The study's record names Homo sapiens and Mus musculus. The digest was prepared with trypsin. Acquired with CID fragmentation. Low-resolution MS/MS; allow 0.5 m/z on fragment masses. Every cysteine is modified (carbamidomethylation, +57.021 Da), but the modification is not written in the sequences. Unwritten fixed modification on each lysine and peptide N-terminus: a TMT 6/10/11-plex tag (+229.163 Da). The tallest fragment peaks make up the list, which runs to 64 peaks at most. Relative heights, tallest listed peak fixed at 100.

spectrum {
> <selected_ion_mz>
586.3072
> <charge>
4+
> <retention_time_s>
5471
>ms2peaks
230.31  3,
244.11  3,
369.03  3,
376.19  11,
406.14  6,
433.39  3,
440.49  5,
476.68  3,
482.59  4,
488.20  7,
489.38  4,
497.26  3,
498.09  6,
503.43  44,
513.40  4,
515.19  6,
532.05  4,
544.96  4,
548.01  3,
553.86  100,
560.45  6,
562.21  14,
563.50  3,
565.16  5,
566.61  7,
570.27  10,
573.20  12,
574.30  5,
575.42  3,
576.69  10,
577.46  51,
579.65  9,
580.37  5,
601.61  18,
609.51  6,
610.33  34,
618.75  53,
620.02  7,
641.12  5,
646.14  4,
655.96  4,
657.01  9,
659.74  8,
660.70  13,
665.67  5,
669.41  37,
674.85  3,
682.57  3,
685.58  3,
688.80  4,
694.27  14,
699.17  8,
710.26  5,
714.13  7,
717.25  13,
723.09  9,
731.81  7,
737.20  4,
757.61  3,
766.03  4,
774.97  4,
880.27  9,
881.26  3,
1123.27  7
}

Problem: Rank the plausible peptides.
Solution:
  DLDGSYDQLTGHPPGPSK, probability 99%

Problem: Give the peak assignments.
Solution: {"y9²⁺": 553.86, "b9²⁺": 618.75, "y8²⁺": 503.43, "b10²⁺": 669.41, "y10²⁺": 610.33, "b8²⁺": 562.21, "b5": 717.25, "b3": 573.20, "y1": 376.19, "y12-H2O²⁺ or y12-NH3²⁺": 723.09, "b6": 880.27, "y12²⁺": 731.81, "y6²⁺": 406.14, "b3 isotope": 574.30, "b6 isotope": 881.26}